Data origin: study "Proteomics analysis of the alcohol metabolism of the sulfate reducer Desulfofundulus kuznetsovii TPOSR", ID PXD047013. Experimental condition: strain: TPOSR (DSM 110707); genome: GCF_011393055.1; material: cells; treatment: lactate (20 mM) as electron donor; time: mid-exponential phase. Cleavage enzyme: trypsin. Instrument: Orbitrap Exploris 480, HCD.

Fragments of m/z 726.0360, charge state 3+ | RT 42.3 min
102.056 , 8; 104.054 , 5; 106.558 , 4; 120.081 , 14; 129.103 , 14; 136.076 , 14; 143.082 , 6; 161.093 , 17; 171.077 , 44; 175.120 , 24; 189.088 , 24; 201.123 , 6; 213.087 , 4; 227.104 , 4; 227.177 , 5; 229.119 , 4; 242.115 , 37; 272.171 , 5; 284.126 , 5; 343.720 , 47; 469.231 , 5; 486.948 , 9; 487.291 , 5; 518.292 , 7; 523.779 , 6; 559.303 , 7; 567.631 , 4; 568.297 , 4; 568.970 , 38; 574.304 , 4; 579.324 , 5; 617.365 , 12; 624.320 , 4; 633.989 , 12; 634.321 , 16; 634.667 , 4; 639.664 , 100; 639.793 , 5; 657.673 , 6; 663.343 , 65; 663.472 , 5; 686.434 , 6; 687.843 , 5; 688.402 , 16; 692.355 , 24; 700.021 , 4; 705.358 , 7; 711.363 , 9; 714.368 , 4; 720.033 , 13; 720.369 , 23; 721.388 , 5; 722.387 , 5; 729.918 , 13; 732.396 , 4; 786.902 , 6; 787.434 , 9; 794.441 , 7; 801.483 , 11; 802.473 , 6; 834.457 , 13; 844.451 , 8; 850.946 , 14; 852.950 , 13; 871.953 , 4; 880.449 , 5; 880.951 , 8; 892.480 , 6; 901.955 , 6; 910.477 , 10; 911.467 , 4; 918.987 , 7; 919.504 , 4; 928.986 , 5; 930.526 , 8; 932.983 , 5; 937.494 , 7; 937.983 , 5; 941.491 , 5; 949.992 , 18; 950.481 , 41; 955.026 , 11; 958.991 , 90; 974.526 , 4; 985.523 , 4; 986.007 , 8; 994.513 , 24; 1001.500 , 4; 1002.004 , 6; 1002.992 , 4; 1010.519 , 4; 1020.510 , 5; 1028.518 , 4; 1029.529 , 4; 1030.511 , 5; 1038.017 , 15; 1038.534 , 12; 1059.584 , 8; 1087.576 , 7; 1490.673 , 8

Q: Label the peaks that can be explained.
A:
102.06 imm E
104.05 imm M
161.09 a2
171.08 b2-H2O
175.12 y1
189.09 b2
201.12 internal SL
213.09 internal PD
227.18 internal LL
229.12 internal DL
242.12 b3-H2O
284.13 internal APD
343.72 y5^2
639.66 y16^3
663.34 y17^3
686.43 y5
692.36 y18^3
720.03 prec-H2O^3
720.37 prec-NH3^3
729.92 y12^2
787.43 y13^2
852.95 y14^2
901.96 y15-NH3^2
910.48 y15^2
949.99 y16-H2O^2
950.48 y16-NH3^2
958.99 y16^2
986.01 y17-NH3^2
994.51 y17^2
1001.50 b18^2
1002.00 b18^2 M+1
1038.02 y18^2
1490.67 b14

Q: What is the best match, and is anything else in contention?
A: TSAPDMDSLRAMVDLLRER
Probability: 0.99